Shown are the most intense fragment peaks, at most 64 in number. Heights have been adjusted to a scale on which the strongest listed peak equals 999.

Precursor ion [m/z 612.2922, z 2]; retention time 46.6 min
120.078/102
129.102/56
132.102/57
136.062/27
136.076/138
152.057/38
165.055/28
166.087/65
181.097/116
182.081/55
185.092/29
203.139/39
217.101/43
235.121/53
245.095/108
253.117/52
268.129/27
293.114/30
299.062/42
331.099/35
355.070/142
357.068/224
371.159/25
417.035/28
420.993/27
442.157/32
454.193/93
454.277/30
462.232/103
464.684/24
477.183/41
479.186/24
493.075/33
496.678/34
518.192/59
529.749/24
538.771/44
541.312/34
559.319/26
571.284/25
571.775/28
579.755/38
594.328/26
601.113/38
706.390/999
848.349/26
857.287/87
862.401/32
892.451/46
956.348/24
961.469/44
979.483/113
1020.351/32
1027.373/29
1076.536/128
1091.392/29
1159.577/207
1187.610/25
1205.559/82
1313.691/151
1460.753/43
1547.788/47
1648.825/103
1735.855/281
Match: M[Oxidation]PSADPRSLSF - 99%
PTMs: oxidation on M1 | Chemical formula: C52H82N14O18S | Calculated mass: 1222.5652 Da | Mass error: +3.8 ppm | Explained intensity: 44% | Bonds covered: 6 of 10 | Species: Homo sapiens | Measured neutral mass: 1222.570 Da | Order taken from the database: A4-D5, P6-L9
Labelled peaks: 120.08 F immonium, 166.09 y1, 181.10 b2-CH4SO, 217.10 a2, 245.10 b2, 253.12 y2, 268.13 b3-CH4SO, 371.16 int(PSAD), 454.19 b5-CH4SO, 454.28 int(PRSL), 518.19 b5, 529.75 b10(2+), 538.77 y10(2+), 541.31 int(PRSLS), 706.39 y6, 892.45 y8, 961.47 y9-H2O, 979.48 y9, 1076.54 y10

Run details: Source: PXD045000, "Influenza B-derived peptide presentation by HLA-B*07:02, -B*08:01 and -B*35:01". Sample species: Homo sapiens. Recorded for this sample: strain: C1R.B*35:01; material: B-lymphoblastoid cells; genotype: transfected with HLA-B*35:01; treatment: uninfected; extract: HLA class I peptides immunopurified with W6/32 antibody; fraction: pool 1. Protease digestion: not performed. The mass spectrometer was Q Exactive.